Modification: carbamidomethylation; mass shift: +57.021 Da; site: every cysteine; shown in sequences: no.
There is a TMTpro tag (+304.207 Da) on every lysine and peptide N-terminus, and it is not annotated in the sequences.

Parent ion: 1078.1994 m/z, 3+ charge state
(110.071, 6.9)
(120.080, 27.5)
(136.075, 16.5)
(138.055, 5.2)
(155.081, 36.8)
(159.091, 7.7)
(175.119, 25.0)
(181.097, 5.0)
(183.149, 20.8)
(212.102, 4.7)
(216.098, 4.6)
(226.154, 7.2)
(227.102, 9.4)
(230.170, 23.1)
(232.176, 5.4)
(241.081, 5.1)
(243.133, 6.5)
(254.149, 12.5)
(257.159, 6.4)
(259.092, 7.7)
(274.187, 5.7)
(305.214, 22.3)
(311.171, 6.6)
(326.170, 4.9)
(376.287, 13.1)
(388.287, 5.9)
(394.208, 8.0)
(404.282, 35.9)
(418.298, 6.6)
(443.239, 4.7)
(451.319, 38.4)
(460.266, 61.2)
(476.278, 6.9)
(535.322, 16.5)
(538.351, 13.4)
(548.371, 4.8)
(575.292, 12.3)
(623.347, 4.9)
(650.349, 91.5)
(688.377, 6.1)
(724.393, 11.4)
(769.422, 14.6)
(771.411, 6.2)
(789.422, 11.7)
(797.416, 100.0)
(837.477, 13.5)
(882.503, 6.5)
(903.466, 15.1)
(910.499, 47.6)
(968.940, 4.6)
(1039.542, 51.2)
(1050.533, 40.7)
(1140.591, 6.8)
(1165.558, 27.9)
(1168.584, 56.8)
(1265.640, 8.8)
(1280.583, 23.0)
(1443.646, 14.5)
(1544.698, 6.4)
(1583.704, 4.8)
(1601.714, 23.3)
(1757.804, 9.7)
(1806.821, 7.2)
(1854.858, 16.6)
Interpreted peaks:
immonium F	120.080
immonium Y	136.075
internal PG	155.081
immonium W	159.091
y1	175.119
internal NT	216.098
internal EP	227.102
internal EE-H2O	241.081
internal LE	243.133
internal PGV	254.149
y2-NH3	257.159
internal EE	259.092
y2	274.187
intact tag	305.214
internal PGVG	311.171
a1	376.287
b1	404.282
y3-NH3	443.239
y3	460.266
b2	535.322
y4	575.292
b3	650.349
y5	688.377
a4	769.422
y6-H2O	771.411
y6	789.422
b4	797.416
a5	882.503
y7	903.466
b5	910.499
b6	1039.542
y8	1050.533
a7	1140.591
y9	1165.558
b7	1168.584
b8	1265.640
y10	1280.583
y11	1443.646
y12	1544.698
y13-H2O	1583.704
y13	1601.714
y15	1757.804
y16	1854.858
Candidate sequences:
  VMDFLEEPIPGVGTYDDFNTIDWVR (confidence 0.99)
PTMs: only the fixed ones; Chemical formula: C142[13C]7H219N31[15N]2O45S; Theoretical neutral mass: 3231.5759 Da; Precursor error: +0.1 ppm; Backbone bonds with an ion: 23 of 24; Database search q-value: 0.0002; Species: Mus musculus

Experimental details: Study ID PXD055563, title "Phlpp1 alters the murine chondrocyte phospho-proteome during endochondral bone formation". The origin of the sample is Mus musculus. Recorded for this sample: material: chondrocytes; extract: total protein (unenriched); fraction: 01. The enzyme used for digestion was trypsin. Spectra were acquired on Orbitrap Fusion Lumos.